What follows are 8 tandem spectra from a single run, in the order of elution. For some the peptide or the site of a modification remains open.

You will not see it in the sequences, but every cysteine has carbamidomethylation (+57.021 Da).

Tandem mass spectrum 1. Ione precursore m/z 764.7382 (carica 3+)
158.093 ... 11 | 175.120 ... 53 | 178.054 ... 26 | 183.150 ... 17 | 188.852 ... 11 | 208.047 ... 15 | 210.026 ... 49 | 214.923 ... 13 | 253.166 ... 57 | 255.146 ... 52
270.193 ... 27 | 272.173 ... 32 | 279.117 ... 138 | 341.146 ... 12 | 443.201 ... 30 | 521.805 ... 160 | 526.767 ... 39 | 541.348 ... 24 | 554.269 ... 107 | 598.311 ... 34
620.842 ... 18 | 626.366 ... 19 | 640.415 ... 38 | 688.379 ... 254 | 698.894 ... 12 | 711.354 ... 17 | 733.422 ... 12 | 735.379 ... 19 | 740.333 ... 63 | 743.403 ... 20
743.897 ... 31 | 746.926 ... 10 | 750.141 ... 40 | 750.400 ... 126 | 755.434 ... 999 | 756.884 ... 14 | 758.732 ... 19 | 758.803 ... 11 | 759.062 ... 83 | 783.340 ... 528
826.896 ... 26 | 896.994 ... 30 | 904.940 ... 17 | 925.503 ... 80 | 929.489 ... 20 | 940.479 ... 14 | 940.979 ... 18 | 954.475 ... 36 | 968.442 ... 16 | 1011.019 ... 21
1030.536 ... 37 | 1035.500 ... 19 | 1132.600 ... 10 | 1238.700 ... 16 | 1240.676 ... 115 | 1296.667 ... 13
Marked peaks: 175.120 y1 +R, 272.173 y2 +P, 541.348 y5 +GVL, 640.415 y6 +V, 929.489 y8 +CE, 1030.536 y9 +T, 1240.676 y11 +PI, 620.842 y11²⁺, 698.894 y12²⁺ +R, 755.434 y13²⁺ +I, 896.994 y16²⁺ +PAD, 925.503 y17²⁺ +G, 688.379 y19³⁺ +GR, 443.201 b4, 783.340 b8, 526.767 b10²⁺ +IR, 826.896 b15²⁺, 904.940 b17²⁺ +VG, 954.475 b18²⁺ +V, 1011.019 b19²⁺ +L, 158.093 y1-NH3, 255.146 y2-NH3, 746.926 y13-NH3²⁺, 1035.500 b10-NH3, 758.732 precursor-H2O³⁺, 759.062 precursor-NH3³⁺, 270.193 internal IR, 341.146 internal GPAD
Top hit: [+43.0058]-ADGRGPADIRPITCEVGVLPR (prob. 75%)

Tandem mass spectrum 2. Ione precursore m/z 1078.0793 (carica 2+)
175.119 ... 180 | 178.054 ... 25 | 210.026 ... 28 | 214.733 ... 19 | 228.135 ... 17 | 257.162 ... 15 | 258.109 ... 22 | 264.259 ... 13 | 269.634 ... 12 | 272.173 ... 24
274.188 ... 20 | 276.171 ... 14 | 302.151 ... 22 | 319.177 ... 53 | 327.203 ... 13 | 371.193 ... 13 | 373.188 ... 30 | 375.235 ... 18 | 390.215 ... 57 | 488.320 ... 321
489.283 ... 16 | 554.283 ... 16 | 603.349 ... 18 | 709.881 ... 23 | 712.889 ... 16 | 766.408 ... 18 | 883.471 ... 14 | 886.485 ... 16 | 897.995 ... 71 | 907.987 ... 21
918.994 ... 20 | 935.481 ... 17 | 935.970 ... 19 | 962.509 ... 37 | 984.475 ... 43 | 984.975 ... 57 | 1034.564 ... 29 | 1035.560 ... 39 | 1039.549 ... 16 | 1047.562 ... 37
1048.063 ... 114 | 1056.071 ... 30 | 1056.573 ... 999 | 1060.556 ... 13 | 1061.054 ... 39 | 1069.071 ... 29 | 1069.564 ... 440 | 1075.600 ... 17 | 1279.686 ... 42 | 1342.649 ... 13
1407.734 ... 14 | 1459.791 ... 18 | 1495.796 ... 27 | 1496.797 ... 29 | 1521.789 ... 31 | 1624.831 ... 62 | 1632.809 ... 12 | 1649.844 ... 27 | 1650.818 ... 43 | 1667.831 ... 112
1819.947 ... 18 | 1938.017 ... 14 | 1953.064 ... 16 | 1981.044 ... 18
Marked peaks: 175.119 y1 +R, 274.188 y2 +V, 375.235 y3 +T, 488.320 y4 +L, 603.349 y5 +D, 766.408 y6 +Y, 712.889 y12²⁺, 883.471 y15²⁺ +VQN, 918.994 y16²⁺ +A, 319.177 b2 +FK[+43.0058], 390.215 b3 +A, 489.283 b4 +V, 1667.831 b14, 1981.044 b17 +LTV, 257.162 y2-NH3, 962.509 y8-NH3, 1075.600 y9-NH3, 1279.686 y11-NH3, 1407.734 y12-NH3, 1521.789 y13-NH3, 1819.947 y16-NH3, 302.151 b2-NH3, 373.188 b3-NH3, 1650.818 b14-NH3, 1069.071 precursor-H2O²⁺, 1069.564 precursor-NH3²⁺, 228.135 internal VQ
Top hit: FK[+43.0058]AVQNQGFLGRYDLTVR (prob. 50%); or [+43.0058]-FKAVQNQGFLGRYDLTVR (prob. 40%)
The doubt is over which residue is modified.

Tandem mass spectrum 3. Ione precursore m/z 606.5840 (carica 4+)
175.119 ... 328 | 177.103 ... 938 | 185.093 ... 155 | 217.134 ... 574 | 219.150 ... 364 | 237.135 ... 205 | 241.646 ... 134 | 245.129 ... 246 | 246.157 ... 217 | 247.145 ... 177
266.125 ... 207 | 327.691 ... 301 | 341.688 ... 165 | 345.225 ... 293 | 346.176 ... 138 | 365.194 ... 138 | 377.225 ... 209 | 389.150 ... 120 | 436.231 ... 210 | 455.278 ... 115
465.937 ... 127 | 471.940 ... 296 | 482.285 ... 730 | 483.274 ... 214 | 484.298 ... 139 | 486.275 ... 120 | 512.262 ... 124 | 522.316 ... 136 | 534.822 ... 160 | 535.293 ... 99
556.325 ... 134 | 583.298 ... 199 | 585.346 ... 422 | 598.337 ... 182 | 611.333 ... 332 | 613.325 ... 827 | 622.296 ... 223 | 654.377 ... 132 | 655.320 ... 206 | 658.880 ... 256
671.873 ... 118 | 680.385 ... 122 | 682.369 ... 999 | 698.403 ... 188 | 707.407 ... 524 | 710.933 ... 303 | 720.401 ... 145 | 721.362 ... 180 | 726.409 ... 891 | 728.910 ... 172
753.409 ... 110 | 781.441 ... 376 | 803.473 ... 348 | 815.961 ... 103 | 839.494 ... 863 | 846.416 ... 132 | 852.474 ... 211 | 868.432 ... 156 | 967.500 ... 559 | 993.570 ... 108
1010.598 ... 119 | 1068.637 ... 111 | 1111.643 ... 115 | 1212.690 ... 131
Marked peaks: 175.119 y1 +R, 246.157 y2 +A, 345.225 y3 +V, 482.285 y4 +H, 241.646 y4²⁺, 613.325 y5 +M, 726.409 y6 +L, 839.494 y7 +L, 1010.598 y8 +K[+43.0058], 1111.643 y9 +T, 556.325 y9²⁺, 1212.690 y10 +T, 680.385 y11²⁺ +F, 728.910 y12²⁺ +P, 486.275 y12³⁺, 247.145 b2 +VF, 483.274 b4 +VH, 611.333 b5 +Q, 682.369 b6 +A, 341.688 b6²⁺, 781.441 b7 +V, 852.474 b8 +A, 967.500 b9 +D, 993.570 y8-NH3, 598.337 y10-NH3²⁺, 671.873 y11-NH3²⁺, 720.401 y12-NH3²⁺, 219.150 a2, 455.278 a4, 654.377 a6, 217.134 internal PF-CO, 237.135 internal VH, 245.129 internal PF, 266.125 internal HQ, 346.176 internal PFT, 365.194 internal VHQ, 436.231 internal VHQA, 512.262 internal FVHQ
Top hit: VFVHQAVADPFTTK[+43.0058]LLMHVAR (prob. 90%)

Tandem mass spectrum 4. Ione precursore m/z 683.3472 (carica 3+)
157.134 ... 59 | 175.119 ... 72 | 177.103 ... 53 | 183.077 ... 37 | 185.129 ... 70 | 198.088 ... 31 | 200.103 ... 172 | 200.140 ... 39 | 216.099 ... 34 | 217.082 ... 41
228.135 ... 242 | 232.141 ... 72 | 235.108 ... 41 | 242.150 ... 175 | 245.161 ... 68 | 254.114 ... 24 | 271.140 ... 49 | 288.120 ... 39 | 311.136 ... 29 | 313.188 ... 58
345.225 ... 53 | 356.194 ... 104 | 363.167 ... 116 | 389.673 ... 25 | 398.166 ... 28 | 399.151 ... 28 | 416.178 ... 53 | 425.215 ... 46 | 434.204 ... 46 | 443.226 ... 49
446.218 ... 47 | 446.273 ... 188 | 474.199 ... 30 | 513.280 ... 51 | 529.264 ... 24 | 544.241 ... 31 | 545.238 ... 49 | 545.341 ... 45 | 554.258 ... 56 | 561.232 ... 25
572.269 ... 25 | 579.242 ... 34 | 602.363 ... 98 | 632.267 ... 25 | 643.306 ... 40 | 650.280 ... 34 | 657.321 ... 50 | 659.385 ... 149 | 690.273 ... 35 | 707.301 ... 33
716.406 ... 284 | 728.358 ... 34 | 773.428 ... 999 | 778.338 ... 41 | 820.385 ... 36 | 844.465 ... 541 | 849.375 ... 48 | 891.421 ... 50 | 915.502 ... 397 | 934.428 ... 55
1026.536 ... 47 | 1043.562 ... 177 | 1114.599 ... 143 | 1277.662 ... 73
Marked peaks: 175.119 y1 +R, 232.141 y2 +G, 345.225 y3 +L, 446.273 y4 +T, 545.341 y5 +V, 602.363 y6 +G, 659.385 y7 +G, 716.406 y8 +G, 773.428 y9 +G, 844.465 y10 +A, 915.502 y11 +A, 1043.562 y12 +Q, 1114.599 y13 +A, 1277.662 y14 +Y, 228.135 b2 +[+43.0058]-AL, 356.194 b3 +Q, 443.226 b4 +S, 572.269 b5 +E, 643.306 b6 +A, 934.428 b8 +QY, 1026.536 y12-NH3, 513.280 y12-H2O²⁺, 425.215 b4-H2O, 554.258 b5-H2O, 200.140 a2, 198.088 internal QS-H2O, 200.103 internal AQ, 216.099 internal QS, 217.082 internal SE, 235.108 internal YA, 242.150 internal LQ, 271.140 internal AQA, 288.120 internal SEA, 363.167 internal AQY, 416.178 internal QSEA, 434.204 internal AQYA
Top hit: [+43.0058]-ALQSEAQYAQAAGGGGVTLGR (prob. 80%)

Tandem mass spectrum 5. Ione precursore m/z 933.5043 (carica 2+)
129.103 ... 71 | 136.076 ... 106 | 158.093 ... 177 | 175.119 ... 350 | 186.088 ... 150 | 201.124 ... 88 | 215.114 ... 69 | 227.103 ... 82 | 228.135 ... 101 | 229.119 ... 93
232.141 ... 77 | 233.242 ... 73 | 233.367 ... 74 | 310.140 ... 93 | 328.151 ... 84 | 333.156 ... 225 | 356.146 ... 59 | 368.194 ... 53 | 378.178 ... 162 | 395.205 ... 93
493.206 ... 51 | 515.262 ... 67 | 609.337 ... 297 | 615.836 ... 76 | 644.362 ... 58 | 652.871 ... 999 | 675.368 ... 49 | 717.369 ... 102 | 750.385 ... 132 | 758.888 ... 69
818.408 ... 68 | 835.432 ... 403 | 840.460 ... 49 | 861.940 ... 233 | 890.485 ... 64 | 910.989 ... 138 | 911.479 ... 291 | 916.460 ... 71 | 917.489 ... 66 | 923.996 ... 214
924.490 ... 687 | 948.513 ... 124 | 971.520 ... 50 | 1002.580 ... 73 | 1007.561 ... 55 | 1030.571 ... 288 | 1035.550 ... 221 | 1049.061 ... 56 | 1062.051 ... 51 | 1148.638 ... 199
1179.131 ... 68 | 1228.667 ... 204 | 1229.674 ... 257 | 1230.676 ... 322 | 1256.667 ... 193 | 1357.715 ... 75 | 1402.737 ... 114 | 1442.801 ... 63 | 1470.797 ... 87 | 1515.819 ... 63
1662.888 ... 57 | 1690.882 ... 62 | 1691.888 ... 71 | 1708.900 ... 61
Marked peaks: 175.119 y1 +R, 232.141 y2 +G, 395.205 y3 +Y, 609.337 y5 +TI, 835.432 y7 +PE, 948.513 y8 +L, 1035.550 y9 +S, 1148.638 y10 +L, 652.871 y11²⁺ +R, 840.460 y14²⁺ +FLD, 186.088 b2 +NA, 333.156 b3 +F, 717.369 b6 +LDR, 917.489 b8 +LS, 1030.571 b9 +L, 1256.667 b11 +PE, 1357.715 b12 +T, 1470.797 b13 +I, 1690.882 b15 +YG, 215.114 y2-NH3, 378.178 y3-NH3, 818.408 y7-NH3, 644.362 y11-NH3²⁺, 1402.737 y12-NH3, 1515.819 y13-NH3, 1662.888 y14-NH3, 158.093 a2, 1002.580 a9, 1228.667 a11, 1442.801 a13, 923.996 precursor-H2O²⁺, 924.490 precursor-NH3²⁺, 201.124 internal LS, 227.103 internal PE, 229.119 internal LD, 310.140 internal PET-H2O, 328.151 internal PET, 136.076 Y immonium, 1229.674 a11+i, 1230.676 a11+2i, 1691.888 b15+i
Top hit: NAFLDRLSLPETIYGR isolated at M+1 (prob. 99%)

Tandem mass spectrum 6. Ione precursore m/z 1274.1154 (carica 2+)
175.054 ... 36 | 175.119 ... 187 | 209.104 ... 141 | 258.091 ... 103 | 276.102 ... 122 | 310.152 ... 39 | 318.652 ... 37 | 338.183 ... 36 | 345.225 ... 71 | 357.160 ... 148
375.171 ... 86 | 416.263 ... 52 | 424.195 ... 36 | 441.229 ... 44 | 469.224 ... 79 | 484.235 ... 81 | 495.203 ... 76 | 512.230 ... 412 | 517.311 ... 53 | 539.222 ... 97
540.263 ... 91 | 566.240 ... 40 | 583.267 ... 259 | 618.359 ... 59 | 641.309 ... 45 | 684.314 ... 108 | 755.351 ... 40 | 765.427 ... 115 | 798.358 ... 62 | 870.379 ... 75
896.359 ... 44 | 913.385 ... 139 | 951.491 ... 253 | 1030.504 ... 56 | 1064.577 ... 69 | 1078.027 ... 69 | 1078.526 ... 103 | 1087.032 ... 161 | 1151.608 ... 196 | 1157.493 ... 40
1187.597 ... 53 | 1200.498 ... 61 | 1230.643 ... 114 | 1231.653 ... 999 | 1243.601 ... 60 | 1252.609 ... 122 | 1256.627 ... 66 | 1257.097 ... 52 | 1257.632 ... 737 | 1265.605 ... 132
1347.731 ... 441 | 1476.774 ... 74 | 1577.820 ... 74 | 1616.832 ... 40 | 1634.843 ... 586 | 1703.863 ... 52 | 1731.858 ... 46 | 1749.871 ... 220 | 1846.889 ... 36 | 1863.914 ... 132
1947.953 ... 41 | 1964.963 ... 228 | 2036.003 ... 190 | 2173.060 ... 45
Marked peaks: 175.119 y1 +R, 345.225 y3 +GI, 416.263 y4 +A, 517.311 y5 +T, 618.359 y6 +T, 765.427 y7 +F, 951.491 y9 +GE, 1064.577 y10 +I, 1151.608 y11 +S, 1347.731 y13 +PV, 1476.774 y14 +E, 1577.820 y15 +T, 1634.843 y16 +G, 913.385 b8, 1200.498 b11 +GTE, 1616.832 y16-H2O, 1731.858 y17-NH3, 1078.027 y21-NH3²⁺, 495.203 b4-H2O, 566.240 b5-H2O, 896.359 b8-NH3, 1265.605 precursor-NH3²⁺, 310.152 internal HAT, 338.183 internal TVH, 424.195 internal HATN, 1078.526 y21-NH3²⁺+i
Top hit: [+27.9949]-M[+15.9949]TVHATNNGTEPVSIGEFTTAGIR (prob. 65%); or M[+15.9949]T[+27.9949]VHATNNGTEPVSIGEFTTAGIR (prob. 25%)
The doubt is over which residue is modified.

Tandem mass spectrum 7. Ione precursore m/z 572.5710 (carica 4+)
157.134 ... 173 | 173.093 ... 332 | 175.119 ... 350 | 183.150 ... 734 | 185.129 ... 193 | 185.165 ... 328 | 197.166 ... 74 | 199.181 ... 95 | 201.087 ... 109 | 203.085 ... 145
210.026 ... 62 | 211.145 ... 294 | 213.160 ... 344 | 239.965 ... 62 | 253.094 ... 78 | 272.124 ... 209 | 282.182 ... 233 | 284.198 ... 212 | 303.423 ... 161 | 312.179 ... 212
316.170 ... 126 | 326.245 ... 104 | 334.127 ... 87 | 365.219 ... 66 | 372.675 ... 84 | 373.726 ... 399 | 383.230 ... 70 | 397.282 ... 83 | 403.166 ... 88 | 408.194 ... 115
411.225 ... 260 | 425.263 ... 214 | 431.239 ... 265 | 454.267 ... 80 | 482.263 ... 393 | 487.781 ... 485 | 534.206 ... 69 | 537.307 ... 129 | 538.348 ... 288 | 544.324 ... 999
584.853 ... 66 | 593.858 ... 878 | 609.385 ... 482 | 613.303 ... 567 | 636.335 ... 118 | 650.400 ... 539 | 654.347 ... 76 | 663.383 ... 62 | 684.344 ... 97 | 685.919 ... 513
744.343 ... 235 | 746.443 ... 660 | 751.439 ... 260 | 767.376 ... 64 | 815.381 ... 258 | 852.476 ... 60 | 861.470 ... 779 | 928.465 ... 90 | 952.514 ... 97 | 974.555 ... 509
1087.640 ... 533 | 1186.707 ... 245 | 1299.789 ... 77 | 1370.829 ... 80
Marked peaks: 175.119 y1 +R, 312.179 y2 +H, 425.263 y3 +L, 538.348 y4 +L, 609.385 y5 +A, 746.443 y6 +H, 373.726 y6²⁺, 861.470 y7 +D, 431.239 y7²⁺, 974.555 y8 +I, 487.781 y8²⁺, 1087.640 y9 +L, 544.324 y9²⁺, 1186.707 y10 +V, 593.858 y10²⁺, 1299.789 y11 +L, 650.400 y11²⁺, 1370.829 y12 +A, 685.919 y12²⁺, 751.439 y13²⁺ +M, 852.476 y15²⁺ +AM, 952.514 y17²⁺ +AE, 173.093 b2 +AT, 383.230 b4 +PI, 454.267 b5 +A, 654.347 b7 +EA, 584.853 y10-H2O²⁺, 365.219 b4-H2O, 636.335 b7-H2O, 767.376 b8-H2O, 157.134 internal IA-CO, 183.150 internal PI-CO, 185.129 internal IA, 185.165 internal LV-CO, 201.087 internal AE, 203.085 internal AM, 211.145 internal PI, 213.160 internal LV, 253.094 internal DH, 272.124 internal AEA, 282.182 internal PIA, 284.198 internal ALV, 316.170 internal MAL, 326.245 internal LVL, 334.127 internal AMM, 397.282 internal ALVL, 403.166 internal AEAM, 411.225 internal PIAE, 482.263 internal PIAEA, 613.303 internal PIAEAM
Top hit: ATPIAEAMMALVLIDHALLHR isolated at M+1 (prob. 99%)

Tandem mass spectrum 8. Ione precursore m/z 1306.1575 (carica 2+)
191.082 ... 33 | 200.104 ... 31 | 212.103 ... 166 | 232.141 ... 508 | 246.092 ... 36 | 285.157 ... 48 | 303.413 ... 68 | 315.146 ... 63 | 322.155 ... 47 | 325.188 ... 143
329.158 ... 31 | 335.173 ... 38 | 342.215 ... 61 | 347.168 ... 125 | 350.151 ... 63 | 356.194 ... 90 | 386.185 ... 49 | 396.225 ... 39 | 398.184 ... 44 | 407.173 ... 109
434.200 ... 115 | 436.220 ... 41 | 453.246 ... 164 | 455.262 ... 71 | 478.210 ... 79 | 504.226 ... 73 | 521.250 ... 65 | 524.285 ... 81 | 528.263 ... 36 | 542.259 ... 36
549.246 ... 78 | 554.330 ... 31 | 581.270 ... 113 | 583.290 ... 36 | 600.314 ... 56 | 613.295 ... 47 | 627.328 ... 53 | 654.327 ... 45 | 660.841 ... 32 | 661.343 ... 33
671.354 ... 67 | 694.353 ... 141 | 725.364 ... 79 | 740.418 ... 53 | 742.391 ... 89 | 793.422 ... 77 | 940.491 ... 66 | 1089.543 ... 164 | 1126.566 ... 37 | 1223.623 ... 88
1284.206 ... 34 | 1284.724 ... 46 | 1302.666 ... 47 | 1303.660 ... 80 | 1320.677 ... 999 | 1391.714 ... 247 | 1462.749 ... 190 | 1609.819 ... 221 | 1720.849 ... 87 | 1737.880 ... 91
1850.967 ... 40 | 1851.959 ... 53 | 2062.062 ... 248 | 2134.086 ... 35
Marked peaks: 232.141 y2 +GR, 347.168 y3 +N[+0.9840], 434.200 y4 +S, 581.270 y5 +F, 694.353 y6 +L, 793.422 y7 +V, 940.491 y8 +F, 1126.566 y9 +W, 1223.623 y10 +P, 1320.677 y11 +P, 660.841 y11²⁺, 1391.714 y12 +A, 1462.749 y13 +A, 1609.819 y14 +F, 1737.880 y15 +Q, 1850.967 y16 +L, 2062.062 y18 +PN, 350.151 b2 +YW, 407.173 b3 +G, 478.210 b4 +A, 549.246 b5 +A, 329.158 y3-H2O, 1302.666 y11-H2O, 1303.660 y11-NH3, 1720.849 y15-NH3, 322.155 a2, 521.250 a5, 200.104 internal GAA, 212.103 internal PN, 315.146 internal WGA, 325.188 internal PNL, 356.194 internal NLQ, 386.185 internal WGAA, 396.225 internal APNL, 453.246 internal PNLQ, 528.263 internal PPWF, 600.314 internal PNLQF, 627.328 internal PPWFV, 671.354 internal PNLQFA, 740.418 internal PPWFVL, 661.343 y11²⁺+i, 1851.959 y16+i
Top hit: YWGAAPNLQFAAPPWFVLFSN[+0.9840]GR isolated at M+1 (prob. 40%)

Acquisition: The sample was obtained from Candidatus Nitrospira inopinata. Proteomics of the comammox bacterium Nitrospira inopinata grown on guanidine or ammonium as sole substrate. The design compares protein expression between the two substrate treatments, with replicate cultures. The enzyme used for digestion was trypsin. Fragmentation was carried out by HCD, with Q Exactive HF as the instrument.